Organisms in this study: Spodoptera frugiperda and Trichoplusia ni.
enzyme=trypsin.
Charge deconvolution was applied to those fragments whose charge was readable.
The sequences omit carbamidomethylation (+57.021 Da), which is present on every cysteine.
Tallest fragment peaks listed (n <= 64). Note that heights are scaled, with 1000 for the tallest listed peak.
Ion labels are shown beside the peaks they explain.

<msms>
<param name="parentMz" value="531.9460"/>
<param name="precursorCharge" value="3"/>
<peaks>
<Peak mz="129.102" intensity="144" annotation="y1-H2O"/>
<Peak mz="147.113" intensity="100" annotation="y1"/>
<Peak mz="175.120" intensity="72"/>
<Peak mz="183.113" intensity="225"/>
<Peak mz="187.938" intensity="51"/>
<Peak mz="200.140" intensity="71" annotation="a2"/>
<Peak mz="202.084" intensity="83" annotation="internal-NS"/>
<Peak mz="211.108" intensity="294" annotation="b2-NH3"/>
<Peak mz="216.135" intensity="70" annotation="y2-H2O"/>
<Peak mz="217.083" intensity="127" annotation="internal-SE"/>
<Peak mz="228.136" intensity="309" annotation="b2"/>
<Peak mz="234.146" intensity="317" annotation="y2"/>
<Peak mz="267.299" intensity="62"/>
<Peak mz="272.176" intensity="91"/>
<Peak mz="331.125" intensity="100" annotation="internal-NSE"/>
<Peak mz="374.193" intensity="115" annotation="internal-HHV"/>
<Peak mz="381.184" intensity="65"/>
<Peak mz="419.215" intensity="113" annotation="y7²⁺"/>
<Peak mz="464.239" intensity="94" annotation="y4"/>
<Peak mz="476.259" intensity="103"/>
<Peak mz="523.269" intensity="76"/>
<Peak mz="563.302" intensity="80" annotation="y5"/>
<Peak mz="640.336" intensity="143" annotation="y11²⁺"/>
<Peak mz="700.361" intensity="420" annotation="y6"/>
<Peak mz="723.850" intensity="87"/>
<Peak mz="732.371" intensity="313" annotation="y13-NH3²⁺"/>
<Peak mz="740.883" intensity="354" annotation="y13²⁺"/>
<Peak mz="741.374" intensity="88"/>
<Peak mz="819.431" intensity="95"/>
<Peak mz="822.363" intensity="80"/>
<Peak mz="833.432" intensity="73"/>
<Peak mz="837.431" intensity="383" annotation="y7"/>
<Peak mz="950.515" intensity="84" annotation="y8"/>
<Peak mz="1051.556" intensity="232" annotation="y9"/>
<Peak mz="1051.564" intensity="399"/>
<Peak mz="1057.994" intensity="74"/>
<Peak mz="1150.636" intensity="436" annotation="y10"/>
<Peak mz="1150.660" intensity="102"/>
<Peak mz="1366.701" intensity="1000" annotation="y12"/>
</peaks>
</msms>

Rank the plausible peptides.
LNSEVTIHHVTESK
Estimated confidence: confident, 99%